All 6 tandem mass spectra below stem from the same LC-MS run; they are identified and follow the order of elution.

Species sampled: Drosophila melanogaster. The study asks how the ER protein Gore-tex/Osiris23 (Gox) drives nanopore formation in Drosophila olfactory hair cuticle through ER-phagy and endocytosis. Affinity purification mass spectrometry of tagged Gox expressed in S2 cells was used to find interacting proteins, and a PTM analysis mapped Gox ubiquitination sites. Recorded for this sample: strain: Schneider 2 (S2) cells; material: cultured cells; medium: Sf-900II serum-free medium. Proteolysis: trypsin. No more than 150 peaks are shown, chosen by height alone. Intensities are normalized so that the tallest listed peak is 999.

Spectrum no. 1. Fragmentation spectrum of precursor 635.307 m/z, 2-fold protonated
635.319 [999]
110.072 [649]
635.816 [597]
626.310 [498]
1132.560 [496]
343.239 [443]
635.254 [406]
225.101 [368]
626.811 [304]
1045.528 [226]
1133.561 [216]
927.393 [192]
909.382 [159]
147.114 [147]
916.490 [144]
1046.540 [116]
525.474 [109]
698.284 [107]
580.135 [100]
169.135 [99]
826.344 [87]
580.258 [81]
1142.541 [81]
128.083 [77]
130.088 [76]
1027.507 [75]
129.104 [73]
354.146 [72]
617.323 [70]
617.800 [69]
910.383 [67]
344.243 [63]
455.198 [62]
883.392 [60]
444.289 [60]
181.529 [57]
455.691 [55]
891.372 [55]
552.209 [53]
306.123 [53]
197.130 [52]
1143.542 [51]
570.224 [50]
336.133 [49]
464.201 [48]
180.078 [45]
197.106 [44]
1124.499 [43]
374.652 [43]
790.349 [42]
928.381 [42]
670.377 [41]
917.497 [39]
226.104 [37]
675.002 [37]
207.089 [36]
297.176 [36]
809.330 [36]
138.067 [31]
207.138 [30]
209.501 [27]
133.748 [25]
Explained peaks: 635.319 is parent^2, 110.072 is H immonium, 635.816 is parent^2 isotope, 626.310 is parent-H2O^2, 1132.560 is y10, 343.239 is y3, 225.101 is b2, 626.811 is parent-H2O^2 isotope, 1045.528 is y9, 1133.561 is y10 isotope, 927.393 is b8, 909.382 is b8-H2O, 147.114 is y1, 916.490 is y8, 1046.540 is y9 isotope, 698.284 is b6, 169.135 is PV-CO internal, 826.344 is b7, 130.088 is y1-NH3, 129.104 is y1-H2O, 354.146 is b3, 910.383 is b8-H2O isotope, 344.243 is y3 isotope, 455.198 is b8-H2O^2, 444.289 is y4, 455.691 is b8-NH3^2, 552.209 is b5-H2O, 197.130 is PV internal, 570.224 is b5, 336.133 is b3-H2O, 464.201 is b8^2, 197.106 is a2, 917.497 is y8 isotope, 226.104 is b2 isotope, 207.089 is b2-H2O
Top candidate: HSESEQQTPVK
Estimated probability: 99%
Competing matches: none
Mods: none | Calculated monoisotopic mass: 1268.5997 Da | Intensity explained: 79%

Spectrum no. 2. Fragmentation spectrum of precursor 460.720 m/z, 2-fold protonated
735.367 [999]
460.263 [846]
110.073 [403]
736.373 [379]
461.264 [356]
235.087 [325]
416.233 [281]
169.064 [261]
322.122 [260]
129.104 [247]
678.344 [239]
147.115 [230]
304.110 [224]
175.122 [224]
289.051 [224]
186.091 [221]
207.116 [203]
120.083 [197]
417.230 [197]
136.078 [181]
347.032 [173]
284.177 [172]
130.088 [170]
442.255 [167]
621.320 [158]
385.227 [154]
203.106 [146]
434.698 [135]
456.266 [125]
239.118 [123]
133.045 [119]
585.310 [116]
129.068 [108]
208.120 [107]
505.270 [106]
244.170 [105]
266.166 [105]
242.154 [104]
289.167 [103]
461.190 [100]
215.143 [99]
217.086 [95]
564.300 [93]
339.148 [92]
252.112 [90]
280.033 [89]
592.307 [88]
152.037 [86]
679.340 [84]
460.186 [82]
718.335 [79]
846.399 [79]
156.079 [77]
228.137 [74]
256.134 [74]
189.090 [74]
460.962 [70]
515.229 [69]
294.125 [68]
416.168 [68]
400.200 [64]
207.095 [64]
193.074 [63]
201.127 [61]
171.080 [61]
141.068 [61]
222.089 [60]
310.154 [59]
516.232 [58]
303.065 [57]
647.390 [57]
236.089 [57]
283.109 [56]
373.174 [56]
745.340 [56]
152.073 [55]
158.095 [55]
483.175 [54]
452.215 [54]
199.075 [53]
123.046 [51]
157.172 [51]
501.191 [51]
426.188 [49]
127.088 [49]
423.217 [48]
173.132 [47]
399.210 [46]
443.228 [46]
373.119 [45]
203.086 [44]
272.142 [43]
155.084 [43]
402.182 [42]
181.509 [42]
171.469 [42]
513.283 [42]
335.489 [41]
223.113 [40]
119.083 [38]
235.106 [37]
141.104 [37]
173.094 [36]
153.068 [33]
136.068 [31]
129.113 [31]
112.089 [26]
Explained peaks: 735.367 is y7, 736.373 is y7 isotope, 169.064 is b2-NH3, 678.344 is y6, 175.122 is y1, 186.091 is b2, 120.083 is F immonium, 417.230 is y3, 621.320 is y5, 289.167 is y2, 564.300 is y4, 339.148 is b5-H2O, 718.335 is y7-NH3, 846.399 is y8-NH3, 400.200 is y3-NH3, 283.109 is b4-NH3, 158.095 is a2, 452.215 is parent-NH3^2, 272.142 is y2-NH3, 112.089 is R-NH3 immonium
Top candidate: GQGGGFQNR
Estimated probability: 99%
Competing matches: none
Mods: none | Calculated monoisotopic mass: 919.4260 Da | Intensity explained: 28%

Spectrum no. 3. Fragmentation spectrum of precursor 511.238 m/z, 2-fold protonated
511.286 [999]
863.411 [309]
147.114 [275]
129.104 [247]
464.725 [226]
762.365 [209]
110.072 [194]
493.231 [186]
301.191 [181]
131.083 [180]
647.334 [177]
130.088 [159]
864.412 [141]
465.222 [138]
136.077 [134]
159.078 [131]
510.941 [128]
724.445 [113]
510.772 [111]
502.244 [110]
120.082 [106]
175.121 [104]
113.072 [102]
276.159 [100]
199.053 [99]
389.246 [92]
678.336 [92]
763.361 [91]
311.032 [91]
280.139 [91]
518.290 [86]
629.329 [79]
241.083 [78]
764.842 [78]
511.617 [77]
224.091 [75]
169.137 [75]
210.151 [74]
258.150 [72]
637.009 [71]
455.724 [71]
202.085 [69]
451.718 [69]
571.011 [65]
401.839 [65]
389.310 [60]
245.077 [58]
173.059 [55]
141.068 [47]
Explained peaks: 863.411 is y7, 147.114 is y1, 129.104 is y1-H2O, 762.365 is y6, 131.083 is a2, 647.334 is y5, 130.088 is y1-NH3, 864.412 is y7 isotope, 159.078 is b2, 502.244 is parent-H2O^2, 276.159 is y2, 389.246 is y3, 518.290 is y4, 629.329 is y5-H2O, 258.150 is y2-H2O, 141.068 is b2-H2O
Top candidate: GTTDEELEK
Estimated probability: 99%
Competing matches: none
Mods: none | Calculated monoisotopic mass: 1020.4611 Da | Intensity explained: 36%

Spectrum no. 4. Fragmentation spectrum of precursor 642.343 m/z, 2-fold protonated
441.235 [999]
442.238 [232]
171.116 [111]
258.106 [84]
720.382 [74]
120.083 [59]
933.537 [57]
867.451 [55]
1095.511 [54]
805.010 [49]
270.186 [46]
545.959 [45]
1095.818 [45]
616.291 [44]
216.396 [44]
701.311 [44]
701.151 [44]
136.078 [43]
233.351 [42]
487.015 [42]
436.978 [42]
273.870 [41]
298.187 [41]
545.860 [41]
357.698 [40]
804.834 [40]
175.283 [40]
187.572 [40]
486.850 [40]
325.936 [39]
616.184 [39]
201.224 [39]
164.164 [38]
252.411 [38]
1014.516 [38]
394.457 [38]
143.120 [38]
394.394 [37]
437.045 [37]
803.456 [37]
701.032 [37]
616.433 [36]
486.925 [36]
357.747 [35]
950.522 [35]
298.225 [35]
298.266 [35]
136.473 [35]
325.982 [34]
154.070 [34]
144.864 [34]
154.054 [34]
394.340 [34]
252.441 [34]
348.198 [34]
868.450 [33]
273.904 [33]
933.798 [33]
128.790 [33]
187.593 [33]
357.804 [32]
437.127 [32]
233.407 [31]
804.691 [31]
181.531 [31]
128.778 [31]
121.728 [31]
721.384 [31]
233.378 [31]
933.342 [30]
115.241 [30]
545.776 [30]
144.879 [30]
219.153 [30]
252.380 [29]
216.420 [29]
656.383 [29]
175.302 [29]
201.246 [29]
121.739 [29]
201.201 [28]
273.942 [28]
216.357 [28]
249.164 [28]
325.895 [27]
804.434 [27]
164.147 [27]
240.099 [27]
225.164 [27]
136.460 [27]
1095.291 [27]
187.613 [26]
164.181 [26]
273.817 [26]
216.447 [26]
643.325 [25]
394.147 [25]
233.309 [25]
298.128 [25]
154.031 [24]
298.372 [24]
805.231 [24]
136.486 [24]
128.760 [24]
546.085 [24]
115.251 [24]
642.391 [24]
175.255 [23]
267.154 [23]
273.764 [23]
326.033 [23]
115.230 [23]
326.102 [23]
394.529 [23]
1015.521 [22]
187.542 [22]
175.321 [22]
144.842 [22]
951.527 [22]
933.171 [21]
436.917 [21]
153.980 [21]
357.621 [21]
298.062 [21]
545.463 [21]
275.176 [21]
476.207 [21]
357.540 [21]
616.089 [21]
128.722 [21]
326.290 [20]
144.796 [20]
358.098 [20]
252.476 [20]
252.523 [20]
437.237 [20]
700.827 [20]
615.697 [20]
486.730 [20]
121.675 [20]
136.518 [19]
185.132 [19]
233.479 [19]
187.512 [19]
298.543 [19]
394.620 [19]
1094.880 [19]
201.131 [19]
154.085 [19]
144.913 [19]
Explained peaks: 171.116 is b2, 720.382 is y7, 120.083 is F immonium, 867.451 is y8, 270.186 is b3, 1014.516 is y9, 143.120 is a2, 803.456 is y8-CH4SO, 950.522 is y9-CH4SO, 868.450 is y8 isotope, 721.384 is y7 isotope, 656.383 is y7-CH4SO, 1015.521 is y9 isotope, 951.527 is y9-CH4SO isotope, 275.176 is y2
Top candidate: VAVFFGGM[+15.9949]AIQK
Estimated probability: 90%
Competing matches: none
Mods: oxidation on M8 | Calculated monoisotopic mass: 1282.6744 Da | Intensity explained: 11%

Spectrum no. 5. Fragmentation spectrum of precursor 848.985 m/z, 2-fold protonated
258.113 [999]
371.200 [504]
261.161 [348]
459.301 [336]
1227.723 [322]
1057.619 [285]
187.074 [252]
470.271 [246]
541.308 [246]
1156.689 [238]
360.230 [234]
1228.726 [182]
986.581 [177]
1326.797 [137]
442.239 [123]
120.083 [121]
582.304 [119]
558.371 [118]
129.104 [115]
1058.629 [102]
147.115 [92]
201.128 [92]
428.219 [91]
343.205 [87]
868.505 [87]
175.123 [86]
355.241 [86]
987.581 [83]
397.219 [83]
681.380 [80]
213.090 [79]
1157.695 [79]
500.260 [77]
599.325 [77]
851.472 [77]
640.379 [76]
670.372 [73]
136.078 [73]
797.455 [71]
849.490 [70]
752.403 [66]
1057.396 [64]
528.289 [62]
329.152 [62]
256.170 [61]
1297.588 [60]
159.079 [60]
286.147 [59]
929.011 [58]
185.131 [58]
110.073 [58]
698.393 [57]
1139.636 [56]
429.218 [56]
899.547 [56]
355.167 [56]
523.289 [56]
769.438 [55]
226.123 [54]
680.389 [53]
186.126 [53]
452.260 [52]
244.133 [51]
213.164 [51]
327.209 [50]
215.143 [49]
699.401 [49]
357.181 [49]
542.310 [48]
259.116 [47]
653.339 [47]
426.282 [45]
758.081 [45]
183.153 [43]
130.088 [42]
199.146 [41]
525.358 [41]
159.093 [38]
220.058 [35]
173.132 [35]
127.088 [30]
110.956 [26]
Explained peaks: 258.113 is b3, 371.200 is b4, 261.161 is y2, 459.301 is y4, 1227.723 is y12, 1057.619 is y10, 187.074 is b2, 470.271 is b5, 541.308 is b6, 1156.689 is y11, 360.230 is y3, 1228.726 is y12 isotope, 986.581 is y9, 1326.797 is y13, 558.371 is y5, 129.104 is y1-H2O, 1058.629 is y10 isotope, 147.115 is y1, 343.205 is y3-NH3, 355.241 is AALV internal, 987.581 is y9 isotope, 1157.695 is y11 isotope, 640.379 is b7, 256.170 is AAL internal, 159.079 is a2, 185.131 is AL internal, 1139.636 is b12, 429.218 is SNNL internal, 899.547 is y8, 452.260 is b5-H2O, 244.133 is y2-NH3, 213.164 is LV internal, 327.209 is NLV internal, 542.310 is b6 isotope, 259.116 is b3 isotope, 130.088 is y1-NH3, 199.146 is VV internal
Top candidate: DAALVAVASNNLVVVNK
Estimated probability: 99%
Competing matches: none
Mods: none | Calculated monoisotopic mass: 1695.9519 Da | Intensity explained: 68%

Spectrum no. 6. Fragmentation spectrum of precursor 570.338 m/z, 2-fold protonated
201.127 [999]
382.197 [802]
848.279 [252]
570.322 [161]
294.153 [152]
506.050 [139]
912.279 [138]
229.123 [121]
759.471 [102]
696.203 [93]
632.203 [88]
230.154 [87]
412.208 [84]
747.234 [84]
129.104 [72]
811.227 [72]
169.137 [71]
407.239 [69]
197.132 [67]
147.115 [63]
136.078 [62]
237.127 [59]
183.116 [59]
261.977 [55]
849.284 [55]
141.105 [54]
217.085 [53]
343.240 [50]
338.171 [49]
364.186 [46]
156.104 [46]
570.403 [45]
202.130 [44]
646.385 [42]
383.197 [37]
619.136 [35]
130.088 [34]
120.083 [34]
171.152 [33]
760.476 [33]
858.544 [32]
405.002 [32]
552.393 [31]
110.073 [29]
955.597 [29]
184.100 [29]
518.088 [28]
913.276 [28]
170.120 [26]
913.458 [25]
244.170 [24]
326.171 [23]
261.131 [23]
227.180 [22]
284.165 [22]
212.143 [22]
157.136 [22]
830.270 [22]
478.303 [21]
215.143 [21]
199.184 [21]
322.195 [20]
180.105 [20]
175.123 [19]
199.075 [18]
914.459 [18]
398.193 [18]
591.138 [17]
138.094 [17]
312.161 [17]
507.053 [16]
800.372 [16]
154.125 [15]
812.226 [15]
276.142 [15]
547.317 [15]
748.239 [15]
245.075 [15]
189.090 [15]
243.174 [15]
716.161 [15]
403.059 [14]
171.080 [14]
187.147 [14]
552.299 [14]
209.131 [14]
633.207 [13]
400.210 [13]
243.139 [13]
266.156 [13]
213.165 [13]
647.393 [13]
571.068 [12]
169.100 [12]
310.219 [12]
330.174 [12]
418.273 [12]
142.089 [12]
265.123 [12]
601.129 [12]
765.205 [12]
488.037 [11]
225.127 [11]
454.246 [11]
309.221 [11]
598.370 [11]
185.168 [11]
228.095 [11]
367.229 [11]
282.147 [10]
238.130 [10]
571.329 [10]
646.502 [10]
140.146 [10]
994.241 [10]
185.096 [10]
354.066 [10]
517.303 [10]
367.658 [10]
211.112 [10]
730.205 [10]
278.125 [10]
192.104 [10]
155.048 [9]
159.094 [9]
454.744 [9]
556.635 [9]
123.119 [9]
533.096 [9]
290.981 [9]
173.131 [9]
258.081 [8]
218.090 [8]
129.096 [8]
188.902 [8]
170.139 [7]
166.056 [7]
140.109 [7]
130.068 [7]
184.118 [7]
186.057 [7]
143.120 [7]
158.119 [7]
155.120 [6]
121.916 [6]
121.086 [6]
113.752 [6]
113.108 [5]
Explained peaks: 759.471 is y7, 129.104 is y1-H2O, 147.115 is y1, 646.385 is y6, 130.088 is y1-NH3, 760.476 is y7 isotope, 858.544 is y8, 955.597 is y9, 478.303 is y9^2, 547.317 is y5, 647.393 is y6 isotope, 418.273 is y4, 282.147 is b3, 185.096 is b2
Top candidate: [+42.0106]-AAPVIVEATVK
Estimated probability: 90%
Competing matches: none
Mods: acetylation on the N-terminus | Calculated monoisotopic mass: 1138.6598 Da | Intensity explained: 8%